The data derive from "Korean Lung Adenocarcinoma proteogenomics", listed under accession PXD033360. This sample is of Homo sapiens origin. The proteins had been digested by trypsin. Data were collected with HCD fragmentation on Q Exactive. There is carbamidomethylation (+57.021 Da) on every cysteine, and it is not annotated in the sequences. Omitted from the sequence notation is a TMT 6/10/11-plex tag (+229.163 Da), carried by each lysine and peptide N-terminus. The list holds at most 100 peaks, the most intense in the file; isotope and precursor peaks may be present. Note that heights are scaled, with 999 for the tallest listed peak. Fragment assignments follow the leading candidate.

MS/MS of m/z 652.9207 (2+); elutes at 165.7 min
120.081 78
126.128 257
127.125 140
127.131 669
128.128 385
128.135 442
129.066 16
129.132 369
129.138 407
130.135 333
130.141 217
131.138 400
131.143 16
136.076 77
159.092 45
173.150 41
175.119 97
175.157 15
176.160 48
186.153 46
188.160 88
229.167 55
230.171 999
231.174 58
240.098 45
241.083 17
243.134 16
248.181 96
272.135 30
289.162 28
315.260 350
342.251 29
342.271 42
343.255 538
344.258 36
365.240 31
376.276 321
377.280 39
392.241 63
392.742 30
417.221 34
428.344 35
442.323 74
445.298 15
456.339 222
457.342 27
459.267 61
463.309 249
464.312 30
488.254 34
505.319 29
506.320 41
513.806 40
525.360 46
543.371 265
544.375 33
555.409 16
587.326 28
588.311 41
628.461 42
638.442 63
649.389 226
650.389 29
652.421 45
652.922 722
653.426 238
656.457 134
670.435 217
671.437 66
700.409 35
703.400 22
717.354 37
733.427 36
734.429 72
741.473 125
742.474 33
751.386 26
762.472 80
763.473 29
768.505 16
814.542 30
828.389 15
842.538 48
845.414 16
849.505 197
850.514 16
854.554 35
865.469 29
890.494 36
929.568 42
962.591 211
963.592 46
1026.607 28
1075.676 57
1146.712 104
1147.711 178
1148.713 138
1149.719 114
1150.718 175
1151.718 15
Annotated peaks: 376.276 y1 +K, 463.309 y2 +S, 649.389 y3 +W, 762.472 y4 +L, 849.505 y5 +S, 962.591 y6 +I, 343.255 b1 +I, 456.339 b2 +I, 543.371 b3 +S, 656.457 b4 +L, 842.538 b5 +W, 929.568 b6 +S, 445.298 y2-H2O, 525.360 b3-H2O, 638.442 b4-H2O, 315.260 a1, 428.344 a2, 628.461 a4, 814.542 a5, 652.922 prec 2+, 159.092 immonium W, 230.171 tag ion, 126.128 tag reporter, 127.125 tag reporter, 127.131 tag reporter, 128.128 tag reporter, 128.135 tag reporter, 129.132 tag reporter, 129.138 tag reporter, 130.135 tag reporter, 130.141 tag reporter, 131.138 tag reporter, 131.143 tag reporter, 231.174 tag ion 13C, 344.258 b1 13C, 377.280 y1 13C, 457.342 b2 13C, 464.312 y2 13C, 544.375 b3 13C, 650.389 y3 13C, 653.426 prec 2+ 13C, 763.473 y4 13C, 850.514 y5 13C, 963.592 y6 13C
Peptide candidates:
* IISLWSK (secure, 99%)
Backbone bonds with an ion: 6 of 6
Protein's organism: Homo sapiens
Precursor neutral mass: 1303.827 Da
Order taken from the database: none